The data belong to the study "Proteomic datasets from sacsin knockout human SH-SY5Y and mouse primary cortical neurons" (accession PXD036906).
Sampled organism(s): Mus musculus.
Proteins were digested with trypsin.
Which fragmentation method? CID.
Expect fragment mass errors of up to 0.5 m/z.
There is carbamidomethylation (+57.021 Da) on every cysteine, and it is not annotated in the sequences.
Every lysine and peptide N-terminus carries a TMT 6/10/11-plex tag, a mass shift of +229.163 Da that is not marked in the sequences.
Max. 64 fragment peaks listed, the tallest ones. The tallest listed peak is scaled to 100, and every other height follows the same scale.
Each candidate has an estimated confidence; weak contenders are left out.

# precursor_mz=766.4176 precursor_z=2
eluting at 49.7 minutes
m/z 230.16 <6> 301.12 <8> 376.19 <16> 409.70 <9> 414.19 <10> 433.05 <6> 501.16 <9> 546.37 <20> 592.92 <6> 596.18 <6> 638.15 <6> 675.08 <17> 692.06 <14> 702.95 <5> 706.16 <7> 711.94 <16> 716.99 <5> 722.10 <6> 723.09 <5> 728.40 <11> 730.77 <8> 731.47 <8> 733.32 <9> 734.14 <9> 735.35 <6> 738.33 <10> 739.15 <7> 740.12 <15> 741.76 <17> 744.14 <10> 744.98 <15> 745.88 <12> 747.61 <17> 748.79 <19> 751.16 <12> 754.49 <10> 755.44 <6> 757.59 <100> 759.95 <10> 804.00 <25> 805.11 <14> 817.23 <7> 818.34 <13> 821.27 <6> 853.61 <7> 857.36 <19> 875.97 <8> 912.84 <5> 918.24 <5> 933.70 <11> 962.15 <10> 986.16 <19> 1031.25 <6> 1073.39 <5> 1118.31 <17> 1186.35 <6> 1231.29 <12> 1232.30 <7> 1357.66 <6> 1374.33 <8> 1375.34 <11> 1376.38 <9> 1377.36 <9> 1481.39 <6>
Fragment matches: 675.08 [y6+], 804.00 [y7+], 918.24 [y8+], 1031.25 [y9+], 1118.31 [y10+], 1231.29 [y11+], 301.12 [b1+], 414.19 [b2+], 501.16 [b3+], 728.40 [b5+], 857.36 [b6+], 986.16 [b7+], 1073.39 [b8+], 1186.35 [b9+], 1357.66 [b11+], 596.18 [b4-H2O+], 757.59 [parent-H2O++], 805.11 [y7+ isotope], 1232.30 [y11+ isotope]
Possible peptides:
1. ALSLNEESLGNR, probability 0.99
Formula: C61[13C]4H111N18[15N]O23 | Calculated monoisotopic mass: 1530.8205 Da | Error: +0.1 ppm | Backbone bonds with an ion: 10 of 11 | Protein: Eukaryotic translation initiation factor 4B (Eif4b, Q8BGD9) | Position in protein: 153-164 | Neutral mass: 1530.821 Da